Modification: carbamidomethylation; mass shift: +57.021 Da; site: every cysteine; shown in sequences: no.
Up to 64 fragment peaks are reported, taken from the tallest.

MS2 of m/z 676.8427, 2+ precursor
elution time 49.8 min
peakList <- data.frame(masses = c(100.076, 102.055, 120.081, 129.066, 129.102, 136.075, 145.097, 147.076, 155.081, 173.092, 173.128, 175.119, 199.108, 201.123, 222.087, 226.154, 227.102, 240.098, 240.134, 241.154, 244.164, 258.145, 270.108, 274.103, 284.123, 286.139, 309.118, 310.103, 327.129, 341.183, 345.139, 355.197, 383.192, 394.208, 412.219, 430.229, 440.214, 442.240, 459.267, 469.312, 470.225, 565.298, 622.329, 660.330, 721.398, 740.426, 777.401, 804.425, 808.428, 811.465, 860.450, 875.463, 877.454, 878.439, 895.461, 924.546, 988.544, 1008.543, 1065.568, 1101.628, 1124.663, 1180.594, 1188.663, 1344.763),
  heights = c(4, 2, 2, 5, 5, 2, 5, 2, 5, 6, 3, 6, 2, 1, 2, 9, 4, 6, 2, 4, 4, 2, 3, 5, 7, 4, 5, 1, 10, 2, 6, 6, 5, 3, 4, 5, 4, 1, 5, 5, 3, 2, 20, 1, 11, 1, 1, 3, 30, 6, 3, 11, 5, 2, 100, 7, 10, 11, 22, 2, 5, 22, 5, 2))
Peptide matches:
  ATDGLSSVYNGLR | confident, 99%
Calculated mass: 1351.6732 Da; Mass error: -1.7 ppm; Explained intensity: 65%; Backbone bonds with an ion: 9 of 12
Ions assigned: imm Y = 136.075 | a2 = 145.097 | b2-H2O = 155.081 | b2 = 173.092 | internal-LS-CO = 173.128 | y1 = 175.119 | internal-LS = 201.123 | internal-GLS-H2O = 240.134 | internal-GLS = 258.145 | b3-H2O = 270.108 | internal-TDG = 274.103 | internal-DGL = 286.139 | b4-H2O = 327.129 | b4 = 345.139 | b5-H2O = 440.214 | y4-NH3 = 442.240 | y4 = 459.267 | y5 = 622.329 | y6 = 721.398 | y7 = 808.428 | y8-H2O = 877.454 | y8-NH3 = 878.439 | y8 = 895.461 | y9 = 1008.543 | y10 = 1065.568 | y11 = 1180.594
Likely also present: EQSLPEGVSIIASTM[+15.9949]PKPK (3+, m/z 676.69): y2 = 244.164 | y4 = 469.312 | y7 = 804.425 | y8 = 875.463 | y9 = 988.544 | y10 = 1101.628 | y11 = 1188.663

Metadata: Material from Schistosoma mansoni was analysed. Sample details: material: esophageal fragment of adult worm; time: adult, 45 days after mouse infection. Protein digestion was performed with trypsin. Mass spectrometer used: Q Exactive HF.